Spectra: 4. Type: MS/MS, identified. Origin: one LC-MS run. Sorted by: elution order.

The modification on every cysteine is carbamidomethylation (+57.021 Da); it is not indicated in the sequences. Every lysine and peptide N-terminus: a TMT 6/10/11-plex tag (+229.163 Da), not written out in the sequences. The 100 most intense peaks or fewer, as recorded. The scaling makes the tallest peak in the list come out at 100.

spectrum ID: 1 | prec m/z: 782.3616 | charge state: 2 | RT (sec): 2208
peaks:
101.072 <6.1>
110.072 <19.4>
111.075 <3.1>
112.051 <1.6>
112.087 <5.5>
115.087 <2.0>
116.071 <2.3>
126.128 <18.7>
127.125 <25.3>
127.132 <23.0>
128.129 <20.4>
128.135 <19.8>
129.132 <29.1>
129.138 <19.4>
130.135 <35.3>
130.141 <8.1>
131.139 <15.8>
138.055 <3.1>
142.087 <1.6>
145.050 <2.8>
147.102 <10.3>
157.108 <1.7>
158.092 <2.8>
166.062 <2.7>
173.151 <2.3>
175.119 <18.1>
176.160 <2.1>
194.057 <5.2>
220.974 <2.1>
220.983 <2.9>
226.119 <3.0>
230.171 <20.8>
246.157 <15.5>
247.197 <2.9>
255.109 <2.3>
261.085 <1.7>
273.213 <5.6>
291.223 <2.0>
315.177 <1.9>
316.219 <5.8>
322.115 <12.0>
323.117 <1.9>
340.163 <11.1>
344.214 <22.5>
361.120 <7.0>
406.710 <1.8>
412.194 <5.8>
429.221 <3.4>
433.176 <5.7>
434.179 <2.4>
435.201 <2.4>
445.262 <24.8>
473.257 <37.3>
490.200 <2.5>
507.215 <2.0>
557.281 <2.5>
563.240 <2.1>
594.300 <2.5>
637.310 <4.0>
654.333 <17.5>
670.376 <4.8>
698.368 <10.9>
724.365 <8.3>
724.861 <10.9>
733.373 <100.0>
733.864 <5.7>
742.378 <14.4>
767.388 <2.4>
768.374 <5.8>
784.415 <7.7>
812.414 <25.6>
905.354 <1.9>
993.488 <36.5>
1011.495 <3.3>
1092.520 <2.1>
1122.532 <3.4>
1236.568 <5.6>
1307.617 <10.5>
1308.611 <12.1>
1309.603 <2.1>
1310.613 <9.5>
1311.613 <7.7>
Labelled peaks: 175.119: y1, 246.157: y2, 344.214: b1, 473.257: b2, 698.368: b4, 812.414: b5, 157.108: y1-H2O, 158.092: y1-NH3, 315.177: y3-H3PO4, 429.221: y4-H3PO4, 557.281: y6-H3PO4, 654.333: y7-H3PO4, 768.374: y8-H3PO4, 993.488: y10-H3PO4, 1122.532: y11-H3PO4, 316.219: a1, 445.262: a2, 670.376: a4, 784.415: a5, 733.373: precursor-H3PO4++, 226.119: int(PQ), 340.163: int(PQN), 101.072: immonium Q, 112.087: immonium R-NH3, 230.171: whole tag, 126.128: tag reporter, 127.125: tag reporter, 127.132: tag reporter, 128.129: tag reporter, 128.135: tag reporter, 129.132: tag reporter, 129.138: tag reporter, 130.135: tag reporter, 130.141: tag reporter, 131.139: tag reporter
ID: NEPQNPGANS[Phospho]AR (near certain, 99%)
Calculated mass: 1562.7041 Da; Share of listed intensity explained: 73%; Precursor neutral mass: 1562.709 Da; Stretches of unproven order: P3-Q4, P6-S10

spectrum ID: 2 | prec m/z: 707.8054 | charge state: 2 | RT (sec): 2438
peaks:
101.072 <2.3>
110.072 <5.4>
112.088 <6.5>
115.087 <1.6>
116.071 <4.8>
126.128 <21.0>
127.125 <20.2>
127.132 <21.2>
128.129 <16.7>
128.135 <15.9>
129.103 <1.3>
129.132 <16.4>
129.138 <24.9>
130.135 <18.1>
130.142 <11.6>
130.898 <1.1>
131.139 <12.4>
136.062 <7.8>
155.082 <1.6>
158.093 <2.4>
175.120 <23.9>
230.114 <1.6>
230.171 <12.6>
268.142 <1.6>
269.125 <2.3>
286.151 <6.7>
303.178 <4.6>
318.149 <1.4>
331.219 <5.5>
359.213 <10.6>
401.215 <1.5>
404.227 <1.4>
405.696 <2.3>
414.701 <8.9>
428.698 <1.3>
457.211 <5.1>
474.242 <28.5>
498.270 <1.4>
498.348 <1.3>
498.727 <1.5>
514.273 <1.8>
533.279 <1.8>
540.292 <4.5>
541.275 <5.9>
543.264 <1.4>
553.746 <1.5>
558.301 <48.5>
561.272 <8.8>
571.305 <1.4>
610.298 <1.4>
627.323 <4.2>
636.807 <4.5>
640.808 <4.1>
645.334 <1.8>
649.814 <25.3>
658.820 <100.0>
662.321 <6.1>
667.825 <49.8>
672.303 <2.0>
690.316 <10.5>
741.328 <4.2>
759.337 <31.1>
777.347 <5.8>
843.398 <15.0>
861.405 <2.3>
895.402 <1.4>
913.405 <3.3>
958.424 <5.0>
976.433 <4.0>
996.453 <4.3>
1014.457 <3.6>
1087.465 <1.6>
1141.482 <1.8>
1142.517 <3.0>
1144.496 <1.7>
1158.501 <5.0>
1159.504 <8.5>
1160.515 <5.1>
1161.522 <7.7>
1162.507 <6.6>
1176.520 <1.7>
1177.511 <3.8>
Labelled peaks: 175.120: y1, 303.178: y2, 404.227: y3, 558.301: y5, 359.213: b1, 474.242: b2, 561.272: b3, 690.316: b4, 158.093: y1-NH3, 286.151: y2-NH3, 540.292: y5-H2O, 541.275: y5-NH3, 627.323: y6-H3PO4, 843.398: y8-H3PO4, 958.424: y9-H3PO4, 543.264: b3-H2O, 672.303: b4-H2O, 759.337: b5-H3PO4, 913.405: b7-H3PO4, 1014.457: b8-H3PO4, 1142.517: b9-H3PO4, 331.219: a1, 533.279: a3, 662.321: a4, 658.820: precursor-H3PO4++, 155.082: int(PG), 230.114: int(TQ), 101.072: immonium Q, 112.088: immonium R-NH3, 230.171: whole tag, 126.128: tag reporter, 127.125: tag reporter, 127.132: tag reporter, 128.129: tag reporter, 128.135: tag reporter, 129.132: tag reporter, 129.138: tag reporter, 130.135: tag reporter, 130.142: tag reporter, 131.139: tag reporter
ID: EDSES[Phospho]PGTQR (near certain, 99%)
Calculated mass: 1413.5976 Da; Share of listed intensity explained: 72%; Precursor neutral mass: 1413.596 Da; Stretches of unproven order: P6-G7

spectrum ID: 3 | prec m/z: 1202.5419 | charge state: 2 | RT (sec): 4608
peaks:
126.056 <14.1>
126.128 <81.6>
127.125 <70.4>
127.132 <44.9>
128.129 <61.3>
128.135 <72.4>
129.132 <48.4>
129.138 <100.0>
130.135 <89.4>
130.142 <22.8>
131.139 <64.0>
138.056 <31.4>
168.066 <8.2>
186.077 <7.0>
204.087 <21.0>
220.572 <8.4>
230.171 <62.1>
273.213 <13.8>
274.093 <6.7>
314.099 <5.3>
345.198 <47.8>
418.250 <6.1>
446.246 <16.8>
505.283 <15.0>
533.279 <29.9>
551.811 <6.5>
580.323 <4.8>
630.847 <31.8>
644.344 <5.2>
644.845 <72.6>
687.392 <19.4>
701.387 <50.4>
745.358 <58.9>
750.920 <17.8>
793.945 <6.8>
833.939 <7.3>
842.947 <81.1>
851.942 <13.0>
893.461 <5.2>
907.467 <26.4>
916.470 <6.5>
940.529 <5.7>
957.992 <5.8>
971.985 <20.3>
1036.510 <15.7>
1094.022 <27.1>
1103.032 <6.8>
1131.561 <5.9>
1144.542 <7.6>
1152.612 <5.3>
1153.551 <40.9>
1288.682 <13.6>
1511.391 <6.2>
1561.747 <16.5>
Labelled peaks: 345.198: b1, 446.246: b2, 533.279: b3, 745.358: b5, 1288.682: b8, 644.845: b8++, 701.387: b9++, 750.920: b10++, 1561.747: y12-H3PO4, 842.947: b12-H3PO4++, 907.467: b13-H3PO4++, 971.985: b14-H3PO4++, 1036.510: b15-H3PO4++, 1094.022: b16-H3PO4++, 418.250: a2, 505.283: a3, 1153.551: precursor-H3PO4++, 230.171: whole tag, 126.128: tag reporter, 127.125: tag reporter, 127.132: tag reporter, 128.129: tag reporter, 128.135: tag reporter, 129.132: tag reporter, 129.138: tag reporter, 130.135: tag reporter, 130.142: tag reporter, 131.139: tag reporter
ID: DTSPDKGELVS[Phospho]DEEEDT (near certain, 99%)
Calculated mass: 2403.0620 Da; Share of listed intensity explained: 83%; Precursor neutral mass: 2403.069 Da; Stretches of unproven order: P4-D5, K6-E8, S11-T17

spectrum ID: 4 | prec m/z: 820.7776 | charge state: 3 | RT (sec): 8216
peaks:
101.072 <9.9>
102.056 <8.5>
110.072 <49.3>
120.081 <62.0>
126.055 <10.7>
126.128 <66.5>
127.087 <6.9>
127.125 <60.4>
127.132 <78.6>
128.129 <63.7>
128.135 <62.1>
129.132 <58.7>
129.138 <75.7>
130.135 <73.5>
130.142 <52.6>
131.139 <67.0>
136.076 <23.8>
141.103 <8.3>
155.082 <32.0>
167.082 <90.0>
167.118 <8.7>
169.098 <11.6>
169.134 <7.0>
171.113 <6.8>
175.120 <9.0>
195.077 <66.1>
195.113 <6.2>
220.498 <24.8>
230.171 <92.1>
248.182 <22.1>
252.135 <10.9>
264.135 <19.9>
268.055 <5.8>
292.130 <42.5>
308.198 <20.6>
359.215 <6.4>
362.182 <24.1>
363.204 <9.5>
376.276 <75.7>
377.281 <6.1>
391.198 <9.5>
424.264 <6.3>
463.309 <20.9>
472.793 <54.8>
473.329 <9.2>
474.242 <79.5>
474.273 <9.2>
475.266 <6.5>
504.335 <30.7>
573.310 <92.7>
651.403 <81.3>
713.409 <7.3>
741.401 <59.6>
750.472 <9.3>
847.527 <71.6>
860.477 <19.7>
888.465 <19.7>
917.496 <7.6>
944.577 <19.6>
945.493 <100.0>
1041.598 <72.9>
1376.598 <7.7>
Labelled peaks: 376.276: y1, 504.335: y2, 651.403: y3, 750.472: y4, 847.527: y5, 424.264: y5++, 944.577: y6, 472.793: y6++, 359.215: b1, 474.242: b2, 573.310: b3, 741.401: b5, 888.465: b6, 945.493: b7, 713.409: a5, 860.477: a6, 917.496: a7, 127.087: int(GP-CO), 141.103: int(PA-CO), 155.082: int(GP), 167.118: int(PP-CO), 169.098: int(PA), 195.113: int(PP), 252.135: int(GPP), 308.198: int(PPL), 101.072: immonium Q, 102.056: immonium E, 120.081: immonium F, 230.171: whole tag, 126.128: tag reporter, 127.125: tag reporter, 127.132: tag reporter, 128.129: tag reporter, 128.135: tag reporter, 129.132: tag reporter, 129.138: tag reporter, 130.135: tag reporter, 130.142: tag reporter, 131.139: tag reporter, 377.281: y1 isotope
ID: EDVPAFGPPLPS[Phospho]PPVFQK (near certain, 99%)
Calculated mass: 2459.2907 Da; Share of listed intensity explained: 75%; Precursor neutral mass: 2459.311 Da; Stretches of unproven order: P4-A5, P8-S12

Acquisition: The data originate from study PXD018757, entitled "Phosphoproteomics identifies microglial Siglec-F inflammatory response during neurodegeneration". In terms of species, the sample is from Mus musculus. Experimental condition: method: TMT labelled, phosphopeptide enrichment, LC-MS/MS. Enzymatic digestion was performed using trypsin. Ion dissociation was performed by HCD.